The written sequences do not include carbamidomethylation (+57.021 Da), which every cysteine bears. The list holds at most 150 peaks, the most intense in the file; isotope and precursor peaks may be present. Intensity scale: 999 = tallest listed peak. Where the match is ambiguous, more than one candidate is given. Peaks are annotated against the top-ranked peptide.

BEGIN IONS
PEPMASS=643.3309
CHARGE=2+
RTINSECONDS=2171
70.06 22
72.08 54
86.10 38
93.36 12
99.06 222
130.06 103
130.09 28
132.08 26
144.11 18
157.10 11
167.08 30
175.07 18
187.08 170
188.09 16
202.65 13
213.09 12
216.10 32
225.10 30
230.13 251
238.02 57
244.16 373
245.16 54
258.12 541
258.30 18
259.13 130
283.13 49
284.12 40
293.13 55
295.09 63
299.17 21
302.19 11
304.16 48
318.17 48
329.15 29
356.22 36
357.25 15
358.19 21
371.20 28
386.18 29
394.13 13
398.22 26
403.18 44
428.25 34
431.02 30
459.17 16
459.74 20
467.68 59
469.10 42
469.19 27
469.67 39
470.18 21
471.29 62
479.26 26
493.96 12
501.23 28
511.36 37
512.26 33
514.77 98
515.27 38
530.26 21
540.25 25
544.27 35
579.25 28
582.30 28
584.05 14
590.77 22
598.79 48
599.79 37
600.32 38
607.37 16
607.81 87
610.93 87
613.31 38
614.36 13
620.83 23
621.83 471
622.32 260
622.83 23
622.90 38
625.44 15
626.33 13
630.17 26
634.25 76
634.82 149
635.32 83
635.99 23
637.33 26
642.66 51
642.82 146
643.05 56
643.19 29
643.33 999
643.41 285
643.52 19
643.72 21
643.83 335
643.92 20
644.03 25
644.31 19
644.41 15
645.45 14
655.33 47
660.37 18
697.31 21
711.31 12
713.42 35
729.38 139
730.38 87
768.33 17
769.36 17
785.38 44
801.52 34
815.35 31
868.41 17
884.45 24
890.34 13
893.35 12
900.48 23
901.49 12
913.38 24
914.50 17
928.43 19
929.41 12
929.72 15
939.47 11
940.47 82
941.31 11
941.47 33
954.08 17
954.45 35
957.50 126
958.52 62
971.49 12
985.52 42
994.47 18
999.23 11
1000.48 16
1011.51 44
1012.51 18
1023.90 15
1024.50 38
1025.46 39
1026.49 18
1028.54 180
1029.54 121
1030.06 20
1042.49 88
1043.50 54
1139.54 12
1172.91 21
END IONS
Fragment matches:
y2 244.16
y3 357.25
y4 471.29
y5 600.32
y6 729.38
y7 900.48
y8 957.50
y8²⁺ 479.26
y9 1028.54
y9²⁺ 514.77
y10²⁺ 607.81
b2 258.12
b4 386.18
b7 815.35
b8 929.41
b9 1042.49
b10 1139.54
y1-NH3 130.09
y8-H2O 939.47
y8-NH3 940.47
y9-NH3 1011.51
b5-NH3 540.25
b9-H2O 1024.50
b9-NH3 1025.46
a2 230.13
a4 358.19
precursor-NH3²⁺ 634.82
precursor²⁺ 643.33
L/I immonium 86.10
b2 isotope 259.13
y9²⁺ isotope 515.27
y6 isotope 730.38
y7 isotope 901.49
y8-NH3 isotope 941.47
y9-NH3 isotope 1012.51
y9 isotope 1029.54
b9 isotope 1043.50
Ranked matches:
1. AWAGK[Carbamyl]EENIPK, probability 0.85
Mods: carbamylation on K5 | Monoisotopic mass: 1284.6463 Da | Precursor mass error: +0.8 ppm | Neutral mass: 1284.647 Da

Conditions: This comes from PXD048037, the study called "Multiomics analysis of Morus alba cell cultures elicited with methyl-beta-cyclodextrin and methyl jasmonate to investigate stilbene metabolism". The sample is from Morus alba. Conditions of this sample: material: suspension culture cells; extract: total protein, phenol extraction, tryptic digest. Protease for the digest: trypsin. Fragment spectra were generated by CID and measured on 6550 iFunnel Q-TOF LC/MS.